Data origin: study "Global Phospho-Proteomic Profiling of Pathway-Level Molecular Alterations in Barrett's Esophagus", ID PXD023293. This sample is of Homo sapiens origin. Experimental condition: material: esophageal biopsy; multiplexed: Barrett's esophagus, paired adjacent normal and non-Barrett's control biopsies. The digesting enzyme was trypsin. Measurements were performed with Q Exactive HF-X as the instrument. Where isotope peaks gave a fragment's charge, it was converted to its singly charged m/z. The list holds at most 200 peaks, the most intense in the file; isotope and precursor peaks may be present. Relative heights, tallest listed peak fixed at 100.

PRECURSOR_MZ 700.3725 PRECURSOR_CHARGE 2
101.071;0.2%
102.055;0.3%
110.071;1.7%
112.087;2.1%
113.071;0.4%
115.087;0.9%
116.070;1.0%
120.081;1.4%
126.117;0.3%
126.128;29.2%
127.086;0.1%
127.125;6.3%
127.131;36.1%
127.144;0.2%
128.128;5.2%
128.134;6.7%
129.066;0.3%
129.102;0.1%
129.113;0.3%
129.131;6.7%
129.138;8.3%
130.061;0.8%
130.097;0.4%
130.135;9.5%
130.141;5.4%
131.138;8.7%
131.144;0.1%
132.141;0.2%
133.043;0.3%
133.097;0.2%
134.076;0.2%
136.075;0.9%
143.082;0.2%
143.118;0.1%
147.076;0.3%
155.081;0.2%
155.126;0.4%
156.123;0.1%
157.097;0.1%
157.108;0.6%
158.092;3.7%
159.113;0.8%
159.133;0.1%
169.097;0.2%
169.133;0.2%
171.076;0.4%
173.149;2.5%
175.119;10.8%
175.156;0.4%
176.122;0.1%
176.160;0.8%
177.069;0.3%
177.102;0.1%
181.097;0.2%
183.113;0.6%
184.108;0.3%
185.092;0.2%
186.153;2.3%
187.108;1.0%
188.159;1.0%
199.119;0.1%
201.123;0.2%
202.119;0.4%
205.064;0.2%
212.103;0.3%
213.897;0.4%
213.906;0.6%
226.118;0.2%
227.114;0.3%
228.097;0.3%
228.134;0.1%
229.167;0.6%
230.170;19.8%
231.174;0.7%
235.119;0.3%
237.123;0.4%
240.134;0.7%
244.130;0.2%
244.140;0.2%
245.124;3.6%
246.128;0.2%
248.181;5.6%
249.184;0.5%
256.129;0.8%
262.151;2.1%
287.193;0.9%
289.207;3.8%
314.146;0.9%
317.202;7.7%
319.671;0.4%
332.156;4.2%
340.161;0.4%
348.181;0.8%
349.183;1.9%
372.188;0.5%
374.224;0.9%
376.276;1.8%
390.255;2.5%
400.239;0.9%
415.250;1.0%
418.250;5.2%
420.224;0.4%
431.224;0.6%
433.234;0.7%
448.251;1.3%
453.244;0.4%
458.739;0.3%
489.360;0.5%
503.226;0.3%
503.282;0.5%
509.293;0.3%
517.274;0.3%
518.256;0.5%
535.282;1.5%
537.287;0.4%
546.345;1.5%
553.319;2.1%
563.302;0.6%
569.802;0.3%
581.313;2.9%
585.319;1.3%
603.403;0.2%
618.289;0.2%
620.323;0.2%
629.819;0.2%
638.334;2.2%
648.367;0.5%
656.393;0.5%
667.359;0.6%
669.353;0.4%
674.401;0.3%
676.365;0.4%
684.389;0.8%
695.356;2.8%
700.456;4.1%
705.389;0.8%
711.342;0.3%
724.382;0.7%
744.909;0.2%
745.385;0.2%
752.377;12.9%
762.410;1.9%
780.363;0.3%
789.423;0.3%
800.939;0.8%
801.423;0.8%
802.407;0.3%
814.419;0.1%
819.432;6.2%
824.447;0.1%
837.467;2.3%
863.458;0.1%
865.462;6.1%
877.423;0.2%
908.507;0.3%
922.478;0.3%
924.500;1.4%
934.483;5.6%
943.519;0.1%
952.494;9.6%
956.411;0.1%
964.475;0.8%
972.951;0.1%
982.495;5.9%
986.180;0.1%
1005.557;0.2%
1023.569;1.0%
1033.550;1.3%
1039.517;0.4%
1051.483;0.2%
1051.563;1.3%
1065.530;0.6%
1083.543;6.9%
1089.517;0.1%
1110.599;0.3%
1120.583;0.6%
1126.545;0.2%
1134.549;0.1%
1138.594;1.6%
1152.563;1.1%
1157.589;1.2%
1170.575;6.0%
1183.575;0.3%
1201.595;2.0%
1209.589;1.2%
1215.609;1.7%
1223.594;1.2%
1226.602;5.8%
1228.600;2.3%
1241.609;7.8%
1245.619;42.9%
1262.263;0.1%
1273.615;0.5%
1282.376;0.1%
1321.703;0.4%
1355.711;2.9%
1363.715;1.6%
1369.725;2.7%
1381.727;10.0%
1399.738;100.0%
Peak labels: y1 +R = 175.119, y2 +S = 262.151, y3 +S = 349.183, y4 +V = 448.251, y5 +S = 535.282, y6 +L = 648.367, y7 +G = 705.389, y8 +G = 762.410, y9 +G = 819.432, y10 +Y = 982.495, y11 +T = 1083.543, b1 +[TMT6plex]-S = 317.202, b2 +T = 418.250, b3 +Y = 581.313, b4 +G = 638.334, b5 +G = 695.356, b6 +G = 752.377, b7 +L = 865.462, b8 +S = 952.494, b9 +V = 1051.563, b10 +S = 1138.594, y1-H2O = 157.108, y1-NH3 = 158.092, y2-H2O = 244.140, y2-NH3 = 245.124, y3-NH3 = 332.156, y4-NH3 = 431.224, y5-H2O = 517.274, y5-NH3 = 518.256, y8-NH3 = 745.385, y9-H2O = 801.423, y9-NH3 = 802.407, y11-H2O = 1065.530, b2-H2O = 400.239, b3-H2O = 563.302, b4-H2O = 620.323, b8-H2O = 934.483, b9-H2O = 1033.550, b10-H2O = 1120.583, a1 = 289.207, a2 = 390.255, a3 = 553.319, a5 = 667.359, a6 = 724.382, a7 = 837.467, a8 = 924.500, a9 = 1023.569, a10 = 1110.599, precursor = 1399.738, internal GGL = 228.134, imm(R-NH3) = 112.087, imm(R) = 129.113, imm(Y) = 136.075, intact tag = 230.170, reporter = 126.117, reporter = 126.128, reporter = 127.125, reporter = 127.131, reporter = 128.128, reporter = 128.134, reporter = 129.131, reporter = 129.138, reporter = 130.135, reporter = 130.141, reporter = 131.138, reporter = 131.144, reporter iso1 = 132.141, y1 iso1 = 176.122, intact tag iso1 = 231.174, y2-NH3 iso1 = 246.128
Matches:
  [TMT6plex]-STYGGGLSVSSR | 99%
Mods: a TMT 6/10/11-plex tag on the N-terminus
Elemental formula: C56[13C]4H99N16[15N]O21
Theoretical neutral mass: 1398.7306 Da
Share of listed intensity explained: 71%
Protein: Keratin, type I cytoskeletal 16 (KRT16, P08779)
Protein positions: 44-55
Organism: Homo sapiens
Observed mass: 1398.730 Da
Residues the ladder does not order: none